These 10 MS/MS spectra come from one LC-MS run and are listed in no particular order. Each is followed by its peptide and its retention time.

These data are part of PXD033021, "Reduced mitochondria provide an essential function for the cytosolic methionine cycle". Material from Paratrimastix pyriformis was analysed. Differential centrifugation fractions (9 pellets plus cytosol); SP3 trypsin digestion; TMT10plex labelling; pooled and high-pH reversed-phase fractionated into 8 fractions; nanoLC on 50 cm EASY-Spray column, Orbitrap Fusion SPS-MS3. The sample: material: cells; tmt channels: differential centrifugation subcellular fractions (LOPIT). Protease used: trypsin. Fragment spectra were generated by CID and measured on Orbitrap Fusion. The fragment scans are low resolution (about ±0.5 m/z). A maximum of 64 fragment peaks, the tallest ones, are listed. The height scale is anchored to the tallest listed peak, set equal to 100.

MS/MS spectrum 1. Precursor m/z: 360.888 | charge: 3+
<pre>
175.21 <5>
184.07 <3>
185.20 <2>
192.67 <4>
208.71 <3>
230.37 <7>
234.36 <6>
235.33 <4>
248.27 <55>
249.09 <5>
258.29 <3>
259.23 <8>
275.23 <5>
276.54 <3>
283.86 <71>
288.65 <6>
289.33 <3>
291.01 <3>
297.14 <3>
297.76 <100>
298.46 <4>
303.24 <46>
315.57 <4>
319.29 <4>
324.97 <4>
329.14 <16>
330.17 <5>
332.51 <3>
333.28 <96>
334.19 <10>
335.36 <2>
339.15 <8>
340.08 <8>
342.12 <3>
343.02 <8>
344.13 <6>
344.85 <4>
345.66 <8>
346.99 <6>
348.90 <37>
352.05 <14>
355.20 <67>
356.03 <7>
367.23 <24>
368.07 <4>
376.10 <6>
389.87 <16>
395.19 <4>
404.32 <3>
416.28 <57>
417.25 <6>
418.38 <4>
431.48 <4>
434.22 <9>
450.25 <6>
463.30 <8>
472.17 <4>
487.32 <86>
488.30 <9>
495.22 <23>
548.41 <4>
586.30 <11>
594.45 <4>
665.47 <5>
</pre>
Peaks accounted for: 175.21 [y1 +R] | 303.24 [y3 +GA] | 416.28 [y4 +L] | 487.32 [y5 +A] | 586.30 [y6 +V] | 367.23 [b1 +[TMT6plex]-H] | 495.22 [b2 +Q] | 248.27 [b2++] | 594.45 [b3 +V] | 297.76 [b3++] | 665.47 [b4 +A] | 333.28 [b4++] | 389.87 [b5++ +L] | 355.20 [parent-H2O+++] | 368.07 [b1 isotope] | 417.25 [y4 isotope] | 488.30 [y5 isotope]
Peptide: [TMT6plex]-HQVALGAR
How sure: 99%
RT (min): 34.9

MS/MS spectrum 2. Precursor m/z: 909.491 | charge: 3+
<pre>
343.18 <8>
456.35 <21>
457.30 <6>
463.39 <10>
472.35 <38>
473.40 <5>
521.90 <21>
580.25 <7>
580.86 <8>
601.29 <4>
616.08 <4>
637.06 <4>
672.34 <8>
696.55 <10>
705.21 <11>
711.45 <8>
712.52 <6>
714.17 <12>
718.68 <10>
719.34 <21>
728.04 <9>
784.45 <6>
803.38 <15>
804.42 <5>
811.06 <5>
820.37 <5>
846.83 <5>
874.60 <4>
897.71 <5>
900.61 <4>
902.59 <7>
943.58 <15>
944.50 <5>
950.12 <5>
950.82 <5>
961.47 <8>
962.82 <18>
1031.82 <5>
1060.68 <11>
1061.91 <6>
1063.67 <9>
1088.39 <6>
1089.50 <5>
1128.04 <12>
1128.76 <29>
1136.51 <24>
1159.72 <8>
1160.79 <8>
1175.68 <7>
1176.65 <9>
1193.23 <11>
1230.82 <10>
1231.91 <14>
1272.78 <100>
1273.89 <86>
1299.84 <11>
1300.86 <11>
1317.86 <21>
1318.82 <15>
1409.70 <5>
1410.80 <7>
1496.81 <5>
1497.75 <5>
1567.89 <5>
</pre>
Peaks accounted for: 472.35 [y4] | 601.29 [y5 +E] | 672.34 [y6 +A] | 803.38 [y7 +M] | 902.59 [y8 +V] | 1175.68 [y10 +SW] | 1272.78 [y11 +P] | 637.06 [y11++] | 1409.70 [y12 +H] | 705.21 [y12++] | 1496.81 [y13 +S] | 1567.89 [y14 +A] | 784.45 [y14++] | 1136.51 [y21++] | 343.18 [b1 +[TMT6plex]-L] | 456.35 [b2 +L] | 711.45 [b5 +PGT] | 874.60 [b6 +Y] | 961.47 [b7 +S] | 1060.68 [b8 +V] | 1159.72 [b9 +V] | 1230.82 [b10 +A] | 1317.86 [b11 +S] | 728.04 [b12++ +H] | 962.82 [b16++] | 1063.67 [b18++ +MA] | 1128.04 [b19++ +E] | 1176.65 [b20++ +P] | 696.55 [y12-H2O++] | 943.58 [b7-H2O] | 1299.84 [b11-H2O] | 811.06 [b14-H2O++] | 457.30 [b2 isotope] | 473.40 [y4 isotope] | 804.42 [y7 isotope] | 944.50 [b7-H2O isotope] | 1273.89 [y11 isotope] | 1300.86 [b11-H2O isotope] | 1318.82 [b11 isotope] | 1497.75 [y13 isotope]
Peptide: [TMT6plex]-LLPGTYSVVASHPSWVMAEPSLR
How sure: 99%
RT (min): 132.1

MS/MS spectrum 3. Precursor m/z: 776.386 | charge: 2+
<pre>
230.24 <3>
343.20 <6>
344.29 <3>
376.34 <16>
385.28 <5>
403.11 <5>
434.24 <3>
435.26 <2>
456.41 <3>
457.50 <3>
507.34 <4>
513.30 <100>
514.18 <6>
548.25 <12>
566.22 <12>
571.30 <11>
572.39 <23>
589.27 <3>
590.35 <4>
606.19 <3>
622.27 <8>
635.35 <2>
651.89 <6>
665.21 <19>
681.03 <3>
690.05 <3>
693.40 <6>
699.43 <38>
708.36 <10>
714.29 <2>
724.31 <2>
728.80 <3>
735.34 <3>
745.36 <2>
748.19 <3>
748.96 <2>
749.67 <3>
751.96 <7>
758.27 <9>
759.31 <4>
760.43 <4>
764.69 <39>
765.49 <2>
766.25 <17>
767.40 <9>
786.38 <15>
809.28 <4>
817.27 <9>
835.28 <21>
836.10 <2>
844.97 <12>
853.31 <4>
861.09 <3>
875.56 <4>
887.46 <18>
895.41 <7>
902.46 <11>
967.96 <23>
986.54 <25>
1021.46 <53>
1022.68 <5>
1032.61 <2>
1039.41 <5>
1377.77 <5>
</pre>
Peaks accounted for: 513.30 [y4] | 699.43 [y5 +W] | 786.38 [y6 +S] | 887.46 [y7 +T] | 986.54 [y8 +V] | 690.05 [y11++ +QTY] | 403.11 [b3 +[Acetyl]-MQT] | 566.22 [b4 +Y] | 665.21 [b5 +V] | 766.25 [b6 +T] | 853.31 [b7 +S] | 1039.41 [b8 +W] | 1377.77 [b11 +PQI] | 548.25 [b4-H2O] | 835.28 [b7-H2O] | 1021.46 [b8-H2O] | 514.18 [y4 isotope] | 836.10 [b7-H2O isotope]
Peptide: [Acetyl]-MQTYVTSWPQIR
How sure: 99%
RT (min): 140.5

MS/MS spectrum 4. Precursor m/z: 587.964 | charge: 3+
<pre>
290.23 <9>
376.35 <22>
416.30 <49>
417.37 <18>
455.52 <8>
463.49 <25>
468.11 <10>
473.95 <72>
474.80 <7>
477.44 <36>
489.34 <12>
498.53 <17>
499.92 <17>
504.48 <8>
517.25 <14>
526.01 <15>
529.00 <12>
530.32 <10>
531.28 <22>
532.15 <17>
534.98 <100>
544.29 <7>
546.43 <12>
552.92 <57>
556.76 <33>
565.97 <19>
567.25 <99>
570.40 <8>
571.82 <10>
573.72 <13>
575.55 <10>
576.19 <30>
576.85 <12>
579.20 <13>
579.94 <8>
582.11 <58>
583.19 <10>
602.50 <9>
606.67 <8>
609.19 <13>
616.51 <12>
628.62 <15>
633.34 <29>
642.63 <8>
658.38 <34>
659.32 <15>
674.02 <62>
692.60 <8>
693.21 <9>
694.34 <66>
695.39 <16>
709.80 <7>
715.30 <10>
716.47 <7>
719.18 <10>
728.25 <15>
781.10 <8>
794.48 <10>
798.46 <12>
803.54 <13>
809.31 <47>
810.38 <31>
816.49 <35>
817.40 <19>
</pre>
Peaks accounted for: 531.28 [y5] | 694.34 [y6 +Y] | 809.31 [y7 +D] | 473.95 [y8++ +H] | 552.92 [y10++ +GT] | 658.38 [b3 +[TMT6plex]-WIE] | 715.30 [b4 +G] | 816.49 [b5 +T] | 477.44 [b6++ +H] | 534.98 [b7++ +D] | 616.51 [b8++ +Y] | 709.80 [b10++ +DA] | 794.48 [b12++ +LG] | 798.46 [b5-H2O] | 416.30 [y4 or b1] | 674.02 [y12++ or b9++] | 582.11 [parent-H2O+++] | 659.32 [b3 isotope] | 695.39 [y6 isotope] | 810.38 [y7 isotope] | 817.40 [b5 isotope]
Peptide: [TMT6plex]-WIEGTHDYDALGR
How sure: 99%
RT (min): 89.7

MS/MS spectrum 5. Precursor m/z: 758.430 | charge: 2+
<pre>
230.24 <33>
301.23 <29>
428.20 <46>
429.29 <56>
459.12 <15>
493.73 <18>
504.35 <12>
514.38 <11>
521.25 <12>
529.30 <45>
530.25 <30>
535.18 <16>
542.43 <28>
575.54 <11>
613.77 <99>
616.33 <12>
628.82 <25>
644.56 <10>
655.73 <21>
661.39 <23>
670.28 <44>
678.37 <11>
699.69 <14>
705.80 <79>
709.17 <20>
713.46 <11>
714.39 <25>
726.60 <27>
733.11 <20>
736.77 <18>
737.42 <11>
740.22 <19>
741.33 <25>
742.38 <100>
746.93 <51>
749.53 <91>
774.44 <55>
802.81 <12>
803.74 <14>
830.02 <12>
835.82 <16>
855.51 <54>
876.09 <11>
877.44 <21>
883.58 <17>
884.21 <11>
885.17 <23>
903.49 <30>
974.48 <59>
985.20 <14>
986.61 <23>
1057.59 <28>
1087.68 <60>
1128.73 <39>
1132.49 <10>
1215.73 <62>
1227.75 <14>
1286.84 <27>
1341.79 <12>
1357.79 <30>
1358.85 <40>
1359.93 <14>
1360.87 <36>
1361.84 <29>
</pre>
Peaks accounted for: 459.12 [y5] | 661.39 [y7 +MA] | 774.44 [y8 +L] | 903.49 [y9 +E] | 974.48 [y10 +A] | 1087.68 [y11 +L] | 1215.73 [y12 +Q] | 301.23 [b1 +[TMT6plex]-A] | 429.29 [b2 +Q] | 542.43 [b3 +L] | 742.38 [b5 +AE] | 855.51 [b6 +L] | 986.61 [b7 +M] | 1057.59 [b8 +A] | 1128.73 [b9 +A] | 1227.75 [b10 +V] | 1341.79 [b12 +GG] | 514.38 [a3] | 714.39 [a5] | 749.53 [parent-H2O++]
Peptide: [TMT6plex]-AQLAELMAAVGGR
How sure: 99%
RT (min): 132.8

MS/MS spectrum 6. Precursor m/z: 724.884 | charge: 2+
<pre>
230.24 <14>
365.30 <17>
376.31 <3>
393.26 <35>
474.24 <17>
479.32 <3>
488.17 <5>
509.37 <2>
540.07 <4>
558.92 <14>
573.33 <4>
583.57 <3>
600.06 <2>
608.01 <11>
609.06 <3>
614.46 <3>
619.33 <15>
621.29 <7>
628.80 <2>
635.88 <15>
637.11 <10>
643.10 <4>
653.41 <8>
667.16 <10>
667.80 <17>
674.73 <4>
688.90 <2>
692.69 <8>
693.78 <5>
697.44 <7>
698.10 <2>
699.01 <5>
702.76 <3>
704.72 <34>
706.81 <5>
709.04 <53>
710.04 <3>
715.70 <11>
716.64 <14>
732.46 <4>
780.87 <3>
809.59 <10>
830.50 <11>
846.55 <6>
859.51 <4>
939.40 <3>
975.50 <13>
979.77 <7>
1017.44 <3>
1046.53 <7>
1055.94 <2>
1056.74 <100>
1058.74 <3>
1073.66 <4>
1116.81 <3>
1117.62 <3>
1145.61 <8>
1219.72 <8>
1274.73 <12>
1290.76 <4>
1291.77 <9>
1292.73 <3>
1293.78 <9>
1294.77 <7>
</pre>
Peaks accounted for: 474.24 [y4] | 830.50 [y7 +LNE] | 1056.74 [y9 +PE] | 393.26 [b1 +[TMT6plex]-Y] | 619.33 [b3 +PE] | 732.46 [b4 +L] | 846.55 [b5 +N] | 975.50 [b6 +E] | 1046.53 [b7 +A] | 1145.61 [b8 +V] | 1274.73 [b9 +E] | 365.30 [a1] | 715.70 [parent-H2O++]
Peptide: [TMT6plex]-YPELNEAVER
How sure: 99%
RT (min): 81.9

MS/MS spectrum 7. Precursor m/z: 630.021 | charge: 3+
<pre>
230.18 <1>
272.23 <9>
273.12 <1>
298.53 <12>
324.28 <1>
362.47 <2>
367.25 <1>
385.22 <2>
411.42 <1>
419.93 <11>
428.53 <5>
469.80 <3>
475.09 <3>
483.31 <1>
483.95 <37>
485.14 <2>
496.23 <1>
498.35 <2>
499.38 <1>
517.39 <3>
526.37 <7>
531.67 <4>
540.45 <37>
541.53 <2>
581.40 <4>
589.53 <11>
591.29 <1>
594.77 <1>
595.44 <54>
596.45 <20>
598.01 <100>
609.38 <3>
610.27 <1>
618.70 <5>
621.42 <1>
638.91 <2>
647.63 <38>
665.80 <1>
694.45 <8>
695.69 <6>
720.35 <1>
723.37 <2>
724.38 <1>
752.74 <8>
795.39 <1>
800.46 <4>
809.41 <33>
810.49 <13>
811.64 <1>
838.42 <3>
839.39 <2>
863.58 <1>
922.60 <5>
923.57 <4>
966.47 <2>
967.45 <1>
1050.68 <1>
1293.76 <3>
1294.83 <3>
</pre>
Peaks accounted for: 272.23 [y2 +PR] | 385.22 [y3 +I] | 595.44 [y5 +PL] | 298.53 [y5++] | 694.45 [y6 +V] | 922.60 [y8 +LD] | 1050.68 [y9 +Q] | 609.38 [b3 +[TMT6plex]-HEL] | 838.42 [b5 +ND] | 419.93 [b5++] | 483.95 [b6++ +Q] | 540.45 [b7++ +L] | 598.01 [b8++ +D] | 1293.76 [b9 +V] | 647.63 [b9++] | 589.53 [b8-NH3++] | 581.40 [a3] | 809.41 [y7 or b12++] | 596.45 [y5 isotope] | 610.27 [b3 isotope] | 839.39 [b5 isotope]
Peptide: [TMT6plex]-HELNDQLDVPLIPR
How sure: 99%
RT (min): 105.0

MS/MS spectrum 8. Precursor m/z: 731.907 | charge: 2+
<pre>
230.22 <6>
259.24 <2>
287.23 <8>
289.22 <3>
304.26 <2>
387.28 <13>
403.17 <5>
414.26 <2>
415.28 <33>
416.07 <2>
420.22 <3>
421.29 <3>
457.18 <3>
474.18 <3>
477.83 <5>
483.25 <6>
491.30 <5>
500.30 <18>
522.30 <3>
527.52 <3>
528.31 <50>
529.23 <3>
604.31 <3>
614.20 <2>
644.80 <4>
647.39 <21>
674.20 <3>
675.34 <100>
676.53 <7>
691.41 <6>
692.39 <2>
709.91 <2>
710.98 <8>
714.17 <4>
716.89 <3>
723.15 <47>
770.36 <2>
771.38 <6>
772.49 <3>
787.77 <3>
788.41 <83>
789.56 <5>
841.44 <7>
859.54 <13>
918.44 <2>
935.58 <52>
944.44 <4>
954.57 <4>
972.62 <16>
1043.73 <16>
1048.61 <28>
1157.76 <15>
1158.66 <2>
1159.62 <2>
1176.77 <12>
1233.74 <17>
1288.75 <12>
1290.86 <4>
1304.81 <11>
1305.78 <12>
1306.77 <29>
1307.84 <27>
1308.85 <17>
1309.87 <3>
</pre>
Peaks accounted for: 420.22 [y3 +NMR] | 491.30 [y4 +A] | 604.31 [y5 +L] | 691.41 [y6 +S] | 788.41 [y7 +P] | 935.58 [y8 +F] | 1048.61 [y9 +L] | 1176.77 [y10 +Q] | 287.23 [b1 +[TMT6plex]-G] | 415.28 [b2 +Q] | 528.31 [b3 +L] | 675.34 [b4 +F] | 772.49 [b5 +P] | 859.54 [b6 +S] | 972.62 [b7 +L] | 1043.73 [b8 +A] | 1157.76 [b9 +N] | 1288.75 [b10 +M] | 289.22 [y2-NH3] | 403.17 [y3-NH3] | 474.18 [y4-NH3] | 770.36 [y7-H2O] | 771.38 [y7-NH3] | 918.44 [y8-NH3] | 1159.62 [y10-NH3] | 841.44 [b6-H2O] | 954.57 [b7-H2O] | 259.24 [a1] | 387.28 [a2] | 500.30 [a3] | 647.39 [a4] | 723.15 [parent-H2O++] | 529.23 [b3 isotope] | 676.53 [b4 isotope] | 692.39 [y6 isotope] | 789.56 [y7 isotope]
Peptide: [TMT6plex]-GQLFPSLANMR
How sure: 99%
RT (min): 113.8

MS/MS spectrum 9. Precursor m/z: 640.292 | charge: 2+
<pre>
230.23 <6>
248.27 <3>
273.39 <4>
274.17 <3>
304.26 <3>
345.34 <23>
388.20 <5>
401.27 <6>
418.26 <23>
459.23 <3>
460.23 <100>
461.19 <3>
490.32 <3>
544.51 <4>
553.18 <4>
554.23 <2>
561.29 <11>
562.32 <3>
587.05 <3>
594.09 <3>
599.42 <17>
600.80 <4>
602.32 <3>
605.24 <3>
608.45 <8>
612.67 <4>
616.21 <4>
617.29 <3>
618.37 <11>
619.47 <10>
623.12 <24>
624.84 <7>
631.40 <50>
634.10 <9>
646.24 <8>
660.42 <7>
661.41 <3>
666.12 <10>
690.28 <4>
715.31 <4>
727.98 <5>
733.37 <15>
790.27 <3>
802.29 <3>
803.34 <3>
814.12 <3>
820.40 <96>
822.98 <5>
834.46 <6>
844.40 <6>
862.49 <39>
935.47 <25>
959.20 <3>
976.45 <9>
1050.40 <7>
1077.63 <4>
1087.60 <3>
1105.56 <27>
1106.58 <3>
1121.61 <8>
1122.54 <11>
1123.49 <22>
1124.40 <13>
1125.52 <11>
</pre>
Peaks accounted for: 304.26 [y2 +ER] | 418.26 [y3 +N] | 820.40 [y6 +WSE] | 935.47 [y7 +D] | 345.34 [b1 +[TMT6plex]-D] | 460.23 [b2 +D] | 646.24 [b3 +W] | 733.37 [b4 +S] | 862.49 [b5 +E] | 976.45 [b6 +N] | 1105.56 [b7 +E] | 401.27 [y3-NH3] | 616.21 [y5-H2O] | 802.29 [y6-H2O] | 803.34 [y6-NH3] | 715.31 [b4-H2O] | 844.40 [b5-H2O] | 1087.60 [b7-H2O] | 618.37 [a3] | 834.46 [a5] | 631.40 [parent-H2O++] | 461.19 [b2 isotope] | 1106.58 [b7 isotope]
Peptide: [TMT6plex]-DDWSENER
How sure: 99%
RT (min): 51.8

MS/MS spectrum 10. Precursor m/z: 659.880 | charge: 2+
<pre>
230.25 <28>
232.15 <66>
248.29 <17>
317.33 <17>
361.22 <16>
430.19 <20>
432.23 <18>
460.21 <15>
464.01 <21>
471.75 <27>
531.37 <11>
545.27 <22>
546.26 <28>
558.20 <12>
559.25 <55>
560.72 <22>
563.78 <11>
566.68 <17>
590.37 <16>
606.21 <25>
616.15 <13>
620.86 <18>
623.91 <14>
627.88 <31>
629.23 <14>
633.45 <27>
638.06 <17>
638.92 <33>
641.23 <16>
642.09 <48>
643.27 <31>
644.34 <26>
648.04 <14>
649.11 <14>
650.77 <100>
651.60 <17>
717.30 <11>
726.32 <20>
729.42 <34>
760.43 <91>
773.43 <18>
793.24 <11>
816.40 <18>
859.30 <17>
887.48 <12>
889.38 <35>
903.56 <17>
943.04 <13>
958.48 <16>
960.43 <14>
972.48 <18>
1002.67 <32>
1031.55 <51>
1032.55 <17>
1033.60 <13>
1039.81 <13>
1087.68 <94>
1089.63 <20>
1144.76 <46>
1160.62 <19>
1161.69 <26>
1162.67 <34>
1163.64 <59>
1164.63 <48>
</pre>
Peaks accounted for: 590.37 [y6] | 760.43 [y8 +GL] | 889.38 [y9 +E] | 1002.67 [y10 +L] | 317.33 [b1 +[TMT6plex]-S] | 430.19 [b2 +L] | 559.25 [b3 +E] | 616.15 [b4 +G] | 729.42 [b5 +L] | 816.40 [b6 +S] | 903.56 [b7 +S] | 960.43 [b8 +G] | 1031.55 [b9 +A] | 1144.76 [b10 +L] | 531.37 [a3] | 650.77 [parent-H2O++] | 1032.55 [b9 isotope]
Peptide: [TMT6plex]-SLEGLSSGALR
How sure: 99%
RT (min): 87.3